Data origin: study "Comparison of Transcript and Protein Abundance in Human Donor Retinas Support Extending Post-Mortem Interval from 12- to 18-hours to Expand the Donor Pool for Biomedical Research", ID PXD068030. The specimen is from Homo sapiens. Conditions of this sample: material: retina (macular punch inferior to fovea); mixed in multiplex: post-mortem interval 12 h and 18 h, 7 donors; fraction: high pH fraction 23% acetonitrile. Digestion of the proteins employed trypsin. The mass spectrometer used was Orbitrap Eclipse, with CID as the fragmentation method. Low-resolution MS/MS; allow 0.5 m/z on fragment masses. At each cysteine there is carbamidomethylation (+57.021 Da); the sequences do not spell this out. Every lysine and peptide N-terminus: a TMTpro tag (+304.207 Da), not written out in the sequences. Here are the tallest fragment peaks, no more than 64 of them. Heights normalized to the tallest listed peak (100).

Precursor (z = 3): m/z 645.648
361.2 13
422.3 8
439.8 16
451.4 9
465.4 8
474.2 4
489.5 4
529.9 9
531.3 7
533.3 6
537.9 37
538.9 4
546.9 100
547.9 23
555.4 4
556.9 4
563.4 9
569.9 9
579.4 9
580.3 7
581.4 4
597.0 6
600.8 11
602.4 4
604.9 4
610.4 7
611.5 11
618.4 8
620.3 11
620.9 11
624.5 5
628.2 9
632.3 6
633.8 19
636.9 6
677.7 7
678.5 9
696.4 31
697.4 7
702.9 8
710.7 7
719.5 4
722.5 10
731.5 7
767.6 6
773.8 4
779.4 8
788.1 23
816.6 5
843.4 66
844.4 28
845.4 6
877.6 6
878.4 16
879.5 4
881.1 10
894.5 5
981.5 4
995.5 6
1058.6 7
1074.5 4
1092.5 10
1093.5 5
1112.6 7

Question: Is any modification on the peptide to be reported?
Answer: Yes, report oxidation on M8.

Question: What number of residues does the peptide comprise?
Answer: Number of residues: 13.

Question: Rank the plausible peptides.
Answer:
  DFEFPSEM[Oxidation]TGIWR | 99%

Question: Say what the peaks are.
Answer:
361.2: y2+
474.2: y3+
531.3: y4+
537.9: y9-H2O++
546.9: y9++
569.9: b7-H2O++
611.5: y10-H2O++
620.3: y10++
632.3: y5+
678.5: b3-H2O+
696.4: b3+
697.4: b3+ iso1
702.9: b9++
722.5: b10-H2O++
731.5: b10++
779.4: y6+
788.1: b11++
843.4: b4+
844.4: b4+ iso1
881.1: b12++
995.5: y8+
1092.5: y9+
1093.5: y9+ iso1

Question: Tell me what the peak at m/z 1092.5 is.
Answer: The signal at m/z 1092.5 is annotated y9+: the last 9 residues (PSEMTGIWR), charge 1+.

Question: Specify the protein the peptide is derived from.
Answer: Chloride intracellular channel protein 6 (CLIC6, Q96NY7), residues 659 to 671.

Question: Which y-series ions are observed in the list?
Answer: y2, y3, y4, y5, y6, y8, y9 and y10.

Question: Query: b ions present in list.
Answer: b3, b4, b9, b10, b11 and b12.